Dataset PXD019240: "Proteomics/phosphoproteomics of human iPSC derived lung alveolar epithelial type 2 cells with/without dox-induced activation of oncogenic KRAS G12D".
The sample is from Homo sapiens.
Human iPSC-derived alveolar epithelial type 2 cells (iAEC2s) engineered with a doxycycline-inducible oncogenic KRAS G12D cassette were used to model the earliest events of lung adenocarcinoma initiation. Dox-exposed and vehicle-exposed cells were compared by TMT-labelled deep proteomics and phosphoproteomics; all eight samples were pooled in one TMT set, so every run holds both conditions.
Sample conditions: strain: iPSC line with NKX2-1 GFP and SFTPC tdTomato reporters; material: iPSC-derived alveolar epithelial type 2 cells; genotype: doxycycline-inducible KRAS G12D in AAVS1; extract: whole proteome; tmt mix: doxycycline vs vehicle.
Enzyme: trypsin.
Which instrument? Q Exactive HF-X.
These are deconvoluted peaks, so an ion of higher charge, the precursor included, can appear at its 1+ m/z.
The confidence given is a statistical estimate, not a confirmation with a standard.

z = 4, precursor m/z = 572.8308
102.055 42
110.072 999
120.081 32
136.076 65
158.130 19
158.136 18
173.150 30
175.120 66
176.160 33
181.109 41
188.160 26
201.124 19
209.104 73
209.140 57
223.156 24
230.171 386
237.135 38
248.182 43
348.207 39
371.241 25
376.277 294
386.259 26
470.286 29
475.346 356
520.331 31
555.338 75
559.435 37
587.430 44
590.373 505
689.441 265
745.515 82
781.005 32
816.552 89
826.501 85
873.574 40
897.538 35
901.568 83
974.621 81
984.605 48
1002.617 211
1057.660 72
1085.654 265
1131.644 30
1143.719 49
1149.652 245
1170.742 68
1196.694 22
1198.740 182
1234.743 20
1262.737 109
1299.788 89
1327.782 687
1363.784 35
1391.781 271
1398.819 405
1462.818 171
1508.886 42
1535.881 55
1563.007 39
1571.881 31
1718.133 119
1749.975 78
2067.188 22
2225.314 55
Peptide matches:
  [+229.1629]-K[+229.1629]WQTM[+15.9949]IEAHVDVK[+229.1629], very high
Elemental formula: C95[13C]12H173N22[15N]3O27S; Calculated mass: 2287.2967 Da; Mass error: -1.1 ppm; Explained intensity: 83%; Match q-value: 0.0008; From protein: Small ribosomal subunit protein eS1 (RPS3A, P61247); Taxon: Homo sapiens; Order not fixed by the main ion series: W2-Q3
What each peak is:
| m/z | ion |
|---|---|
| 102.055 | imm E |
| 110.072 | imm H |
| 181.109 | internal AH-CO |
| 209.104 | internal AH |
| 209.140 | internal HV-CO |
| 230.171 | tag ion |
| 237.135 | internal HV |
| 376.277 | y1+ |
| 475.346 | y2+ |
| 559.435 | a1+ |
| 587.430 | b1+ |
| 590.373 | y3+ |
| 689.441 | y4+ |
| 745.515 | a2+ |
| 826.501 | y5+ |
| 873.574 | a3+ |
| 897.538 | y6+ |
| 901.568 | b3+ |
| 974.621 | a4+ |
| 984.605 | b4-H2O+ |
| 1002.617 | b4+ |
| 1085.654 | b5-CH4SO+ |
| 1131.644 | b5-H2O+ |
| 1149.652 | b5+ |
| 1198.740 | b6-CH4SO+ |
| 1234.743 | a6+ |
| 1262.737 | b6+ |
| 1327.782 | b7-CH4SO+ |
| 1363.784 | a7+ |
| 1391.781 | b7+ |
| 1398.819 | b8-CH4SO+ |
| 1462.818 | b8+ |
| 1535.881 | b9-CH4SO+ |
| 1749.975 | b11-CH4SO+ |